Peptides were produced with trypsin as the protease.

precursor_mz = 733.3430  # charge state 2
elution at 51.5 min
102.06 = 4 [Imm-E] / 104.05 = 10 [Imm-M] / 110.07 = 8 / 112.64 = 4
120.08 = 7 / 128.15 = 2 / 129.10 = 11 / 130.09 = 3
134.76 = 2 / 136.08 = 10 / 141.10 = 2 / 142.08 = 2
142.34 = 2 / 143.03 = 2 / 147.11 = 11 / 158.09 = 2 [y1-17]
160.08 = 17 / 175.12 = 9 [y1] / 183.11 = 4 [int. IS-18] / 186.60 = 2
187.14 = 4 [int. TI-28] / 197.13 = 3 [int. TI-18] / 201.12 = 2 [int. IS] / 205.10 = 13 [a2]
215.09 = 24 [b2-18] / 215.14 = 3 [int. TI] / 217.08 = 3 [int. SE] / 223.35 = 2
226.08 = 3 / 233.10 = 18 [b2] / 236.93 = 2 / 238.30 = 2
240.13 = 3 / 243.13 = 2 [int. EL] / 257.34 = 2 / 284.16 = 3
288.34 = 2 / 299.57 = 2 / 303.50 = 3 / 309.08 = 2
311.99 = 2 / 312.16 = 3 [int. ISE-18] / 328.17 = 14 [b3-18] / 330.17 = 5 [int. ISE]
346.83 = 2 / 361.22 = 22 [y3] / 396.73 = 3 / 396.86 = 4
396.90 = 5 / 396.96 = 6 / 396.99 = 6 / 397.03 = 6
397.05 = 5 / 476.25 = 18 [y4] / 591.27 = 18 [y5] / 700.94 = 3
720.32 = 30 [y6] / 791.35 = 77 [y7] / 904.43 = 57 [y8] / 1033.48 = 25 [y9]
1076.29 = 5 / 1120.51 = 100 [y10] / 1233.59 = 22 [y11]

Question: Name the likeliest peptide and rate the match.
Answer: MTISELAEDDVSR (confident)

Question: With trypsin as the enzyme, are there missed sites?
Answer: Missed cleavages: none.

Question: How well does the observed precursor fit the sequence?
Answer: The m/z calculates to 733.3456, so the error is -3.5 ppm.